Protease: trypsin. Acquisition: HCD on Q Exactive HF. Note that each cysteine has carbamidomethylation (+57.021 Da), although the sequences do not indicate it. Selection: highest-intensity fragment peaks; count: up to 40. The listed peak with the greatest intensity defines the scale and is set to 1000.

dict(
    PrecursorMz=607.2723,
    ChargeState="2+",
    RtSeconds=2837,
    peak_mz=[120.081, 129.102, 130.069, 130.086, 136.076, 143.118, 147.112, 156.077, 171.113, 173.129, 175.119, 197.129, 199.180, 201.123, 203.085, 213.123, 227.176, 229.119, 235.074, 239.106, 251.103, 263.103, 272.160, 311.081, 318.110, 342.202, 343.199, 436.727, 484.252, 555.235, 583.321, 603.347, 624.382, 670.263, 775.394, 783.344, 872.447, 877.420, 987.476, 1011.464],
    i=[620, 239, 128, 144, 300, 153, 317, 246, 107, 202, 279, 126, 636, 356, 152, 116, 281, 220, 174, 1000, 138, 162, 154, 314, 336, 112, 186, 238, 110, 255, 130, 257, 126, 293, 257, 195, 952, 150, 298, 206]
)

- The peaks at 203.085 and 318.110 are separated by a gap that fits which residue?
  Difference 115.025, in line with aspartate (D) (residue mass 115.027).

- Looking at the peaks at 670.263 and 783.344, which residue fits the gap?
  Measured gap 113.081 versus residue mass 113.084: a match to leucine or isoleucine (L/I).

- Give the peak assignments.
  y1: 175.119
y4: 555.235
y5: 670.263
y6: 783.344
y8: 1011.464
b2: 203.085
b3: 318.110
imm. Y: 136.076

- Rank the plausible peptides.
  MADLIDGYCR
ID confidence: firm, 99%

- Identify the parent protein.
  Focal adhesion kinase 1 (PTK2, Q05397), residues 340 to 349 (other genes whose proteins hold it: 1).

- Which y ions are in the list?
  y1, y4, y5, y6 and y8.

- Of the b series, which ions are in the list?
  b2 and b3.